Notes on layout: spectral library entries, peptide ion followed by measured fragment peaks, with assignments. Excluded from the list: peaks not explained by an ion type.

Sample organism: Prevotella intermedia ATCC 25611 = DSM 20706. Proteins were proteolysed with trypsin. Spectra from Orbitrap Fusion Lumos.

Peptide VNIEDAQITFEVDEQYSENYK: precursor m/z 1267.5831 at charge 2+
214.118[999] b2; 310.176[110] y2; 315.129[143] internal-DAQ; 316.113[94] internal-EDA; 327.202[375] b3; 357.177[189] internal-NIE; 358.160[168] internal-IED; 424.218[151] y3; 444.172[175] internal-EDAQ; 456.245[185] b4;
472.203[218] internal-NIED; 535.251[116] y4-H2O; 553.261[457] y4; 571.273[118] b5; 625.284[145] b6-NH3; 642.308[319] b6; 770.366[298] b7; 883.449[179] b8; 1209.535[121] y20-NH3^2; 1218.044[196] y20^2;
1258.568[245] precursor-H2O^2; 1259.071[564] precursor-NH3^2
P(correct): 0.99